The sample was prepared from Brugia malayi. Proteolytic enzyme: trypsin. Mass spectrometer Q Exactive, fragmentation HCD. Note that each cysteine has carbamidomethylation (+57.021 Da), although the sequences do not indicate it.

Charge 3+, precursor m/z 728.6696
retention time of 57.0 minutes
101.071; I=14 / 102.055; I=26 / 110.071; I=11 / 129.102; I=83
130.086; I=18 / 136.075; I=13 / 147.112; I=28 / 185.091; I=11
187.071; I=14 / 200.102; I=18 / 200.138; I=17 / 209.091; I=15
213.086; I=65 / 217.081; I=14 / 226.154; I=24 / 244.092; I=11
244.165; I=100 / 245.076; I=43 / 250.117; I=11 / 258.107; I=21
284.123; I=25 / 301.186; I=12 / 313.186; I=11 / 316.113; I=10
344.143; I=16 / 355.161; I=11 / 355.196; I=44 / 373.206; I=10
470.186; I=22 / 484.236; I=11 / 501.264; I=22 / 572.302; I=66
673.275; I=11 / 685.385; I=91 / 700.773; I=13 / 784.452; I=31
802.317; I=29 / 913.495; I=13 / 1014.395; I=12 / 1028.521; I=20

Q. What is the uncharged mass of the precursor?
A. (m/z − 1.00728) × 3 = 2182.987 Da.

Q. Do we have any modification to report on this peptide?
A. None.

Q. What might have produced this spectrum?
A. {"AKNEDDEPDAADEVLAQEPK": "99%"}

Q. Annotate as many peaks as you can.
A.
  101.071 imm. Q
  102.055 imm. E
  129.102 y_1-H2O
  130.086 y_1-NH3
  147.112 y_1
  185.091 PD-CO internal
  187.071 DA internal
  200.102 AQ internal
  200.138 b_2
  213.086 PD internal
  217.081 ED-CO internal
  226.154 y_2-H2O
  244.092 NE internal
  244.165 y_2
  245.076 ED internal
  258.107 QE internal
  284.123 PDA internal
  313.186 LAQ internal
  316.113 ADE internal
  344.143 DEV internal
  355.161 QEP internal
  355.196 y_3-H2O
  373.206 y_3
  470.186 PDAAD internal
  484.236 y_4-NH3
  501.264 y_4
  572.302 y_5
  673.275 b_6
  685.385 y_6
  700.773 b_13++
  784.452 y_7
  802.317 b_7
  913.495 y_8
  1014.395 b_9
  1028.521 y_9